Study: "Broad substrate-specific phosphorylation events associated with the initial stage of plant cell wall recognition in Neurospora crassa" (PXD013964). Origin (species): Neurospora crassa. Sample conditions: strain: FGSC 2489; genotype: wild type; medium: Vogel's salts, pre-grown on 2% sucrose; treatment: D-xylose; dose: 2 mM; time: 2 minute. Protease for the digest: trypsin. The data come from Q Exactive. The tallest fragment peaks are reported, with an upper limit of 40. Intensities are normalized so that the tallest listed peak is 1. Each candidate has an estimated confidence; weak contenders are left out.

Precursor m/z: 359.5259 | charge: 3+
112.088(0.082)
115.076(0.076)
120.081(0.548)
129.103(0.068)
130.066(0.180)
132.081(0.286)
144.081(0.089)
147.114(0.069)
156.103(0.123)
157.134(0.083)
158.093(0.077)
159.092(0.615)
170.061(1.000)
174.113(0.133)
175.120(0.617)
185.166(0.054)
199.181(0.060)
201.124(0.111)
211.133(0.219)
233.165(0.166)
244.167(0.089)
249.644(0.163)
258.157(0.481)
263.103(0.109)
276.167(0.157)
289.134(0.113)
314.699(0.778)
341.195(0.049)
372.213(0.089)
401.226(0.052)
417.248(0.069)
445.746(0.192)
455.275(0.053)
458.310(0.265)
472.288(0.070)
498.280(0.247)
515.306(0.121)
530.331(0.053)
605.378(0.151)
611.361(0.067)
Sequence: WFDLPSRR, 99%
Molecular formula: C50H73N15O12; Theoretical neutral mass: 1075.5563 Da; Explained intensity: 53%; Bond coverage: 5 of 7; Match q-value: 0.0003; Protein's organism: Neurospora crassa; Order not fixed by the main ion series: P5-R7
Marked peaks: 314.70 -> y5++, 175.12 -> y1, 159.09 -> immonium W, 120.08 -> immonium F, 258.16 -> y4++, 498.28 -> y4-NH3, 445.75 -> y7++, 249.64 -> y4-NH3++, 515.31 -> y4, 263.10 -> int(FD), 372.21 -> y6++, 112.09 -> immonium R-NH3, 158.09 -> y1-NH3, 611.36 -> y5-NH3, 401.23 -> y3-NH3, 341.20 -> int(PSR)